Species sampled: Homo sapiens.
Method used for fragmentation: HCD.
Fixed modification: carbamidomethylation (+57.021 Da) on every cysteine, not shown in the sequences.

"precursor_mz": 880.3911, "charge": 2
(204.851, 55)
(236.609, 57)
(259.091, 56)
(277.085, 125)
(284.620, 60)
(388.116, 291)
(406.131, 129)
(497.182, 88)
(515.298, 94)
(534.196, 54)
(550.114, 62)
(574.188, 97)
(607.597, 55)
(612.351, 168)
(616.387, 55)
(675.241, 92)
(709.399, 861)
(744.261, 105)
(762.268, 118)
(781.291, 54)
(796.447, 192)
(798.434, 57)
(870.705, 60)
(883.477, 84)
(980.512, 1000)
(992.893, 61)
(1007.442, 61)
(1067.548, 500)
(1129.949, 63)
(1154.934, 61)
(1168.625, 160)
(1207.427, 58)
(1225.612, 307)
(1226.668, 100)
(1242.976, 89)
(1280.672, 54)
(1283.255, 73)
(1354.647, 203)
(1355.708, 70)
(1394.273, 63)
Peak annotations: y10 = 980.512; y7 = 709.399; y11 = 1067.548; y13 = 1225.612; b3-H2O = 388.116; y14 = 1354.647; y6 = 612.351; b3 = 406.131; internal EM(ox) = 277.085; b7-H2O = 762.268; b5-H2O = 574.188; y5 = 515.298; b6-H2O = 675.241; y9 = 883.477; b2 = 259.091
Top candidate: EEM(ox)EGTSPSSPPPSGVR
Reliability: 0.99
Runners-up: none found
Precursor mass error: -3.1 ppm
Intensity explained: 69%
Bond coverage: 9 of 16
Protein match: Tensin-1 (TNS1, Q9HBL0)
Protein positions: 1079-1095
Species: Homo sapiens